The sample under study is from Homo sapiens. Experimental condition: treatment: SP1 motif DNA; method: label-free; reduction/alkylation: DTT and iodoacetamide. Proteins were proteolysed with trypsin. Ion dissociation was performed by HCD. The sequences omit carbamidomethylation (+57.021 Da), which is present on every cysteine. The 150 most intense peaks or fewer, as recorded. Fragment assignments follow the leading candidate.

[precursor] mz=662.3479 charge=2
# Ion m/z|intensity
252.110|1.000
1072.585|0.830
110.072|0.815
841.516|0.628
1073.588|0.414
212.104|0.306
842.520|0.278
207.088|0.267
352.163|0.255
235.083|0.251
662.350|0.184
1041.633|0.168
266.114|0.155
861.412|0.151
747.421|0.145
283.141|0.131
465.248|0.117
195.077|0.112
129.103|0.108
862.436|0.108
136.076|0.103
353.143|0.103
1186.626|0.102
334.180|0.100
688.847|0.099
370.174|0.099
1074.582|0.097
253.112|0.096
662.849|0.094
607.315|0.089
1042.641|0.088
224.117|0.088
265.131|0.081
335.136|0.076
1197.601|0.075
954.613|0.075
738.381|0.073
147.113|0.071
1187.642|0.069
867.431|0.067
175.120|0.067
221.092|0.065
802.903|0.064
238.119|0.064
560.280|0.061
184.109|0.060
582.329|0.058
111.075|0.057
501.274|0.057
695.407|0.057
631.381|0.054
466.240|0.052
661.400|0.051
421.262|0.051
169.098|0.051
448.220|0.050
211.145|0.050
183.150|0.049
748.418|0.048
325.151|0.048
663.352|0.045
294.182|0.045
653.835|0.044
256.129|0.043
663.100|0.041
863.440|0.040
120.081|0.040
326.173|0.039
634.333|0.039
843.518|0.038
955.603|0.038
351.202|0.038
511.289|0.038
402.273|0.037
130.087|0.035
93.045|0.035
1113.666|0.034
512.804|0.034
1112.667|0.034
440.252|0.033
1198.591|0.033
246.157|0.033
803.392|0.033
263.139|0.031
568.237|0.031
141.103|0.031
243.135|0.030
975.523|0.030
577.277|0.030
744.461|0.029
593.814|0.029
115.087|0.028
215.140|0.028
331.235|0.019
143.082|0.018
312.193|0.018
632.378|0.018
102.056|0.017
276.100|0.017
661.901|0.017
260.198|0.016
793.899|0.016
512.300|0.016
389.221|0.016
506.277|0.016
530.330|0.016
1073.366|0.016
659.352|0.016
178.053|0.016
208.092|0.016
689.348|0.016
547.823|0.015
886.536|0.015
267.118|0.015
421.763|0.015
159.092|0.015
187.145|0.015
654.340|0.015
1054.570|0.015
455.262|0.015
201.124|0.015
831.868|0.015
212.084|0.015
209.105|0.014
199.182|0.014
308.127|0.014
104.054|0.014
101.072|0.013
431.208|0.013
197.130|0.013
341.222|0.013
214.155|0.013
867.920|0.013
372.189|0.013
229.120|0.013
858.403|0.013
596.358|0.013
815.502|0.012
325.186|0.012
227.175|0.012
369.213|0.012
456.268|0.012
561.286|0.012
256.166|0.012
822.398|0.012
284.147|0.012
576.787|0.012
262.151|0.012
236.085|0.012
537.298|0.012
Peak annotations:
175.120,y1
262.151,y2
506.277,y4
634.333,y5
747.421,y6
975.523,y8
1072.585,y9
1186.626,y10
593.814,y10^2
252.110,b2
577.277,b5
1054.570,y9-H2O
235.083,b2-NH3
224.117,a2
653.835,parent-NH3^2
662.350,parent^2
325.186,NPL internal
326.173,PLD internal
101.072,imm. Q
104.054,imm. M
110.072,imm. H
111.075,imm. H M+1
236.085,b2-NH3 M+1
253.112,b2 M+1
654.340,parent-NH3^2 M+1
662.849,parent^2 M+1
663.352,parent^2 M+2
748.418,y6 M+1
1073.588,y9 M+1
1074.582,y9 M+2
What it could be:
1. HNPLDIQMLSR [99%]
Modified residues: none
Calculated monoisotopic mass: 1322.6765 Da
Precursor mass error: +3.6 ppm
Backbone bonds with an ion: 8 of 10
Source protein: DNA polymerase subunit gamma-1 (POLG, P54098)
Organism: Homo sapiens
Neutral mass: 1322.681 Da
Residues the ladder does not order: L4-D5, M8-L9